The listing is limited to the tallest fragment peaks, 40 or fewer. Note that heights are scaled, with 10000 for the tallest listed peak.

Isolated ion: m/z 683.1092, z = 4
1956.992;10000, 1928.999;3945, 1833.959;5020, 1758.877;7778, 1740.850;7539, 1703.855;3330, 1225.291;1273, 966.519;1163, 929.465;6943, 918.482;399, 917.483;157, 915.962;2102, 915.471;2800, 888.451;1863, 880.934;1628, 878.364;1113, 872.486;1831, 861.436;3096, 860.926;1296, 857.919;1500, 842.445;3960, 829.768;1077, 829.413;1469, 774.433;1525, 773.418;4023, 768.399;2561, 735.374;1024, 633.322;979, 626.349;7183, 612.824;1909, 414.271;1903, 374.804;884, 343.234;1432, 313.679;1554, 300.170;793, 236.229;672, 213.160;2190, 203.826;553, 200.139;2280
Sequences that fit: {"AFREAPGLIADGRDMGTVVFPDAPVK": "90%"}
Modifications: none
Molecular formula: C122H193N33O36S
Share of listed intensity explained: 55%
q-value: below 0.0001
Residues the ladder does not order: A1-L8, I9-A10, D11-D14, M15-G16, T17-V18, P21-D22, P24-K26
Matched peaks: 343.234 y3 +PVK | 414.271 y4 +A | 626.349 y6 +PD | 313.679 y6 2+ | 773.418 y7 +F | 872.486 y8 +V | 1703.855 y16 | 842.445 b8 | 735.374 b14 2+ | 829.413 b16 2+ +MG | 929.465 b18 2+ +TV | 1956.992 b19 +V | 1740.850 b17-H2O | 1928.999 a19

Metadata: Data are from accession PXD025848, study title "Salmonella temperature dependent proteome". The sample was sourced from Salmonella enterica subsp. enterica serovar Typhimurium str. 14028S. Recorded for this sample: strain: 14028s (NCTC 12023); genotype: wild type; material: whole cell lysate; treatment: growth temperature 20 °C; medium: LB medium. The protease used was trypsin. Instrument for these spectra: Q Exactive.